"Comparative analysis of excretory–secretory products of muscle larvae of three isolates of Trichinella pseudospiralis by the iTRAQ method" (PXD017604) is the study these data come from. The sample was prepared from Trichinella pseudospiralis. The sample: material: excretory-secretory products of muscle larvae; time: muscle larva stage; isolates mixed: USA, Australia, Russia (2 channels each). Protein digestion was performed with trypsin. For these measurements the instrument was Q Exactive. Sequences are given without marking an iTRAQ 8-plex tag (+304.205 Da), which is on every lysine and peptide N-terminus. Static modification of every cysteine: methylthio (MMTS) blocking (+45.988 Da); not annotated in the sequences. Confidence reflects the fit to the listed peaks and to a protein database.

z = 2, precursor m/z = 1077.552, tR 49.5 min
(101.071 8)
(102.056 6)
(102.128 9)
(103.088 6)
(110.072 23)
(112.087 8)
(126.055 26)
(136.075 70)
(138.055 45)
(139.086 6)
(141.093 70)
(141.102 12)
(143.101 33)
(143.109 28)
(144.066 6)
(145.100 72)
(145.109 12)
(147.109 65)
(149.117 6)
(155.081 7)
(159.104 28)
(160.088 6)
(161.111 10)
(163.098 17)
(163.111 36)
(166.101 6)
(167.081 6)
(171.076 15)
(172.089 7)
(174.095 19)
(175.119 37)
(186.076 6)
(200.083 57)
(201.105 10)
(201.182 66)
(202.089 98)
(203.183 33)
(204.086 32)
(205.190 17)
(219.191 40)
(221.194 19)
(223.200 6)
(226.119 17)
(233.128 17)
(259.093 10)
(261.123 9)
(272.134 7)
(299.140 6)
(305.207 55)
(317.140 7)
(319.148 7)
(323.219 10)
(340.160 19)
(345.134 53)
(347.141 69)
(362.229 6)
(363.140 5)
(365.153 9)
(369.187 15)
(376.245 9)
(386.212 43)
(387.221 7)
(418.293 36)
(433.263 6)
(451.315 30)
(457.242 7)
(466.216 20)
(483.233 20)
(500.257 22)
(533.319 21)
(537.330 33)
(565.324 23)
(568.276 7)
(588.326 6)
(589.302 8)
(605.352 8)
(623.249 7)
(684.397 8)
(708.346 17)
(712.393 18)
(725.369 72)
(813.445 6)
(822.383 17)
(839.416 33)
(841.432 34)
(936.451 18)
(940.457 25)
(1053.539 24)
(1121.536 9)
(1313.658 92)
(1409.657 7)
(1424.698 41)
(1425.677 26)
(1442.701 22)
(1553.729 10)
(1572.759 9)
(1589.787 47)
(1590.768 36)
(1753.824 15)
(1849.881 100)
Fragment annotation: imm. Q 101.071, imm. E 102.056, imm. R-NH3 112.087, imm. Y 136.075, y1 175.119, y2-NH3 272.134, internal NPQ 340.160, y3-NH3 369.187, y3 386.212, y4-NH3 483.233, y4 500.257, a2 537.330, b2 565.324, a3 684.397, y6-NH3 708.346, b3 712.393, y6 725.369, a4 813.445, y7-NH3 822.383, y7 839.416, b4 841.432, y8 940.457, y9 1053.539, y11 1313.658, y12-H2O 1424.698, y12-NH3 1425.677, y12 1442.701, y13-NH3 1572.759, y13 1589.787
Peptide: PYFEPYLTNPQNPNR
Reliability: high
Molecular formula: C92[13C]7H144N25[15N]O28
Share of listed intensity explained: 33%
Backbone bonds with an ion: 10 of 14
Measured neutral mass: 2153.089 Da